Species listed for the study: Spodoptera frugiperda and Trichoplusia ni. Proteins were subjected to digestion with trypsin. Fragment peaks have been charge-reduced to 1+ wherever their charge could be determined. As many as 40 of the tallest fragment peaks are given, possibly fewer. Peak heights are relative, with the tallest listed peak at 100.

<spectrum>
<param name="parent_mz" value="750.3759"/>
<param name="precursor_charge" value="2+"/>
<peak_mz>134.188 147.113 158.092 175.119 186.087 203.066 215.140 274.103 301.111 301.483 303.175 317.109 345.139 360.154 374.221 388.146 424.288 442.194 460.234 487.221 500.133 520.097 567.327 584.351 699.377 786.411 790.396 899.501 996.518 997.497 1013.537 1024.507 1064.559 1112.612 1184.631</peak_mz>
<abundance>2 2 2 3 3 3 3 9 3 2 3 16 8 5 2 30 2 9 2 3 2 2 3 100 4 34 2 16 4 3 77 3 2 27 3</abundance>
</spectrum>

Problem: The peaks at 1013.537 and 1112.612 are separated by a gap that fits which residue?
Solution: The step is 99.075; valine (V) has residue mass 99.068 and matches it.

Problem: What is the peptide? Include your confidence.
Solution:
* SDNAVNLSDPAIQR - 99%

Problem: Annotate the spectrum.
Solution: 175.119 y1, 303.175 y2, 584.351 y5, 699.377 y6, 786.411 y7, 899.501 y8, 1013.537 y9, 1112.612 y10, 203.066 b2, 317.109 b3, 388.146 b4, 158.092 y1-NH3, 567.327 y5-NH3, 996.518 y9-NH3, 360.154 a4, 186.087 int(NA)

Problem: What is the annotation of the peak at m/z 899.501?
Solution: It is y8 at m/z 899.501: the last 8 residues (LSDPAIQR), charge 1+.